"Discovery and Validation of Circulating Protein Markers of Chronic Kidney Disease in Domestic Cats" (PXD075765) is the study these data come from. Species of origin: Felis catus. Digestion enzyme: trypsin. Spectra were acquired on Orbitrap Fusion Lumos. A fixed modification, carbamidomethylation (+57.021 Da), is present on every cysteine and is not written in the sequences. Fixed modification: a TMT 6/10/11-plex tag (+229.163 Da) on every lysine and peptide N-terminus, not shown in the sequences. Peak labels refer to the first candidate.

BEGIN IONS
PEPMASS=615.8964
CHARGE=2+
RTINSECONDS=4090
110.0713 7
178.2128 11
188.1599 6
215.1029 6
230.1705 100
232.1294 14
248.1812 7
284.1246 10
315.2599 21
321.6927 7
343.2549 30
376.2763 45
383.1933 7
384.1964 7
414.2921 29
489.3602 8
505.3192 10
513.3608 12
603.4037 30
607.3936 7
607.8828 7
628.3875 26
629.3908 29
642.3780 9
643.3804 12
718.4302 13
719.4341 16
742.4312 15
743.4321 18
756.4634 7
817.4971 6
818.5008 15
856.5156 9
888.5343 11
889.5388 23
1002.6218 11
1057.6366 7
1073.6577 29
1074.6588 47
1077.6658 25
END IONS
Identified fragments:
  376.2763 y1 +K
  489.3602 y2 +I
  603.4037 y3 +N
  718.4302 y4 +D
  817.4971 y5 +V
  888.5343 y6 +A
  343.2549 b1 +L
  414.2921 b2 +A
  513.3608 b3 +V
  628.3875 b4 +D
  742.4312 b5 +N
  315.2599 a1
  230.1705 cleaved tag
ID: LAVDNIK
Reliability: 99%
Mods: only the fixed ones
Precursor error: +2.7 ppm
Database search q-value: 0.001
Observed mass: 1229.778 Da